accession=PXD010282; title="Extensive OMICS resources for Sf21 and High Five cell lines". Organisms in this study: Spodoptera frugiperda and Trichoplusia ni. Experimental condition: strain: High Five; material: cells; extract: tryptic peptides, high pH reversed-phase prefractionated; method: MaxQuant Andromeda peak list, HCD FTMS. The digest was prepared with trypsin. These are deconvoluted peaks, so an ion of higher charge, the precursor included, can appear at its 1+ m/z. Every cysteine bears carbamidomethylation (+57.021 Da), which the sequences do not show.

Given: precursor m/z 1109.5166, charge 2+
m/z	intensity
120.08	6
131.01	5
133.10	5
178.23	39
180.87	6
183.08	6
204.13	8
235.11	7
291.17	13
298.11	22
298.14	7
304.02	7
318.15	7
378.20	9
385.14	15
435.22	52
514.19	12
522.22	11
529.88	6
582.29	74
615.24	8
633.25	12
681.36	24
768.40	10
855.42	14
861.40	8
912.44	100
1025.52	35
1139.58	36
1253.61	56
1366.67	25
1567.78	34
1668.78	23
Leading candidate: EADSFTSNLNNLGSSVFGSSGK
Estimated confidence: 0.99
Chemical formula: C93H144N26O37
Calculated mass: 2217.0186 Da
Mass error: +0.0 ppm
Intensity explained: 75%
Bond coverage: 12 of 21
Protein: Ankyrin-1-like isoform X1 (LOC113497879, A0A7E5VYS0)
Location: 2552-2573
Taxon: Trichoplusia ni
Residues the ladder does not order: E1-T6, S7-L9, G21-K22
Fragment annotation: y10 912.44, y6 582.29, y13 1253.61, y5 435.22, y12 1139.58, y11 1025.52, y16 1567.78, y7 681.36, b3-H2O 298.11, b4-H2O 385.14, y9 855.42, y3 291.17, b6-H2O 633.25, y4 378.20, y2 204.13, internal-SF 235.11, b2-H2O 183.08, imm. F 120.08